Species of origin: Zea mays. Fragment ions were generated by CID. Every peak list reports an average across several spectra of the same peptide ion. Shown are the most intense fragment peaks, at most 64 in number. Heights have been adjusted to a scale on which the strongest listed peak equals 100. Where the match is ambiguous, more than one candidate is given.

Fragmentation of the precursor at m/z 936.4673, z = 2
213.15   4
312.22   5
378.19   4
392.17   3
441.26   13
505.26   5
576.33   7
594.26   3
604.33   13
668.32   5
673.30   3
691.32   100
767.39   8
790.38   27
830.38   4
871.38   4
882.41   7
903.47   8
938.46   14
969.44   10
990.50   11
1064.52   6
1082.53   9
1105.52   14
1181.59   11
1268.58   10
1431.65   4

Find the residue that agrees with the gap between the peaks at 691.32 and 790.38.
The separation is 99.06, consistent with valine (V) at residue mass 99.07.

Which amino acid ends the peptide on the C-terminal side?
K, that is, lysine.

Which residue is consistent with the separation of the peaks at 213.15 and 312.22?
Subtraction gives 99.07, which matches the residue mass of valine (V) (99.07).

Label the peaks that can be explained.
691.32: y7+ | 790.38: y8+ | 1105.52: y11+ | 604.33: b5+ | 441.26: b4+ | 990.50: y10+ | 1181.59: b10+ | 969.44: b8+ | 1268.58: y12+ | 1082.53: b9+ | 767.39: b6+ | 903.47: y9+ | 882.41: b7+ | 576.33: a5+ | 1064.52: b9-H2O+ | 505.26: internal LVEY | 312.22: b3+ | 830.38: y15++ | 1431.65: y13+ | 213.15: b2+ | 378.19: y4+ | 594.26: y6+ | 392.17: internal VEY | 673.30: y7-H2O+

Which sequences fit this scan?
  VLVEYYDSLVPSEGSSK (99%)

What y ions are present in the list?
y4, y6, y7, y8, y9, y10, y11, y12, y13 and y15.

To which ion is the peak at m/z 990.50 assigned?
What appears at m/z 990.50 is y10+, namely the last 10 residues (SLVPSEGSSK), charge 1+.

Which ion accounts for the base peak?
m/z 691.32 represents y7+, namely the last 7 residues (PSEGSSK), charge 1+.